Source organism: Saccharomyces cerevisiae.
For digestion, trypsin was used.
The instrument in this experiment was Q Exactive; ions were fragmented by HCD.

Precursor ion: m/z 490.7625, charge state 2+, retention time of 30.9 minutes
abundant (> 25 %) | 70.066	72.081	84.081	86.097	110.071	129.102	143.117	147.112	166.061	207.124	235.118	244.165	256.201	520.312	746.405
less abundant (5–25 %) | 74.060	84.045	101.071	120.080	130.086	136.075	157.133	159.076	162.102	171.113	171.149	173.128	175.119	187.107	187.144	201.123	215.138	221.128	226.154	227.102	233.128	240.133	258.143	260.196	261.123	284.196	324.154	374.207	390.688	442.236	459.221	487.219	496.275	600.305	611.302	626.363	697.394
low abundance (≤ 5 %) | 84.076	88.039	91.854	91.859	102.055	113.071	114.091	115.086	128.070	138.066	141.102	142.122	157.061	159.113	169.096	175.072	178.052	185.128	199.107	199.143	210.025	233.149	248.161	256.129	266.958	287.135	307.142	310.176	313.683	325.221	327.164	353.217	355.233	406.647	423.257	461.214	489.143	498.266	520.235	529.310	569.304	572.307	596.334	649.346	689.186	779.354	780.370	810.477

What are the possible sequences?
PHPEPYLK - secure

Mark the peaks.
70.066 [immonium P] | 84.045 [immonium E-H2O] | 84.081 [immonium K-NH3] | 86.097 [immonium L/I] | 102.055 [immonium E] | 110.071 [immonium H] | 129.102 [y1-H2O] | 130.086 [y1-NH3] | 136.075 [immonium Y] | 147.112 [y1] | 207.124 [a2] | 235.118 [b2] | 260.196 [y2] | 324.154 [PEP internal] | 374.207 [PYL internal] | 423.257 [y3] | 442.236 [y7++] | 461.214 [b4] | 487.219 [PEPY internal] | 520.312 [y4] | 600.305 [PEPYL internal] | 746.405 [y6]

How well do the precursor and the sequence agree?
Computed m/z 490.7636, giving -2.3 ppm error.